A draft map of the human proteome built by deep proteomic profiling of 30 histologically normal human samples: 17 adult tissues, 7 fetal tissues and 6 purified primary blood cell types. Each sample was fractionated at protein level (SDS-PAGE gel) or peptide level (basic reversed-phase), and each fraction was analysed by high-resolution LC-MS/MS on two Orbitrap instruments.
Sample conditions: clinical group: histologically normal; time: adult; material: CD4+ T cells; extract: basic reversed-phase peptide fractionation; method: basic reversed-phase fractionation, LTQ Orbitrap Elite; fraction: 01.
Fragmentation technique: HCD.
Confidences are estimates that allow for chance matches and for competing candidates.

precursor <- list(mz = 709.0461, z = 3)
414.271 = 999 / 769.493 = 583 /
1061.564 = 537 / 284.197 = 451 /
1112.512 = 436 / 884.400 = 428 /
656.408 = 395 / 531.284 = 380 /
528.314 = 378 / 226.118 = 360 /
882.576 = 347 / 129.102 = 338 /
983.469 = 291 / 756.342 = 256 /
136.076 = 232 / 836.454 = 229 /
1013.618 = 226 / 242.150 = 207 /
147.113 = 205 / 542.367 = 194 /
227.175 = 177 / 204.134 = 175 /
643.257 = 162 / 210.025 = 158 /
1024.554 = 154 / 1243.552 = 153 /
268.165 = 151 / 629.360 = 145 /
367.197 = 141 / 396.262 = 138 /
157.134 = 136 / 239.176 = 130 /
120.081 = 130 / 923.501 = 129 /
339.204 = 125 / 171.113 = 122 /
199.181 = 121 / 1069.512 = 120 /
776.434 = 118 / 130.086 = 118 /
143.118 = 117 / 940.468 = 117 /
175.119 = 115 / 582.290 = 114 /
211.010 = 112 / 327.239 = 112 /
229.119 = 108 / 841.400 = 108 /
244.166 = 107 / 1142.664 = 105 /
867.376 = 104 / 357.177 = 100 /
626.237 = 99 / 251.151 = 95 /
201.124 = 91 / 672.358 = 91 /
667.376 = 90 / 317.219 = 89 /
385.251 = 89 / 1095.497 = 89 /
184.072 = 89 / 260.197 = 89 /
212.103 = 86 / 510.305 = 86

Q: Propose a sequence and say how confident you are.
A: [Carbamyl]-SNFNHLQVEMILNKPGLK, 99%

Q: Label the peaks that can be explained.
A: 147.11 is y1, 260.20 is y2, 317.22 is y3, 414.27 is y4, 542.37 is y5, 656.41 is y6, 769.49 is y7, 385.25 is y7²⁺, 882.58 is y8, 1013.62 is y9, 1142.66 is y10, 643.26 is b5, 756.34 is b6, 884.40 is b7, 983.47 is b8, 1112.51 is b9, 1243.55 is b10, 129.10 is y1-H2O, 130.09 is y1-NH3, 396.26 is y4-H2O, 626.24 is b5-NH3, 867.38 is b7-NH3, 143.12 is int(GL-CO), 171.11 is int(GL), 199.18 is int(IL-CO), 201.12 is int(VE-CO), 227.18 is int(IL), 229.12 is int(VE), 242.15 is int(LQ), 251.15 is int(HL), 268.17 is int(PGL), 357.18 is int(QVE), 120.08 is imm F

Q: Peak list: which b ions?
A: b5, b6, b7, b8, b9 and b10.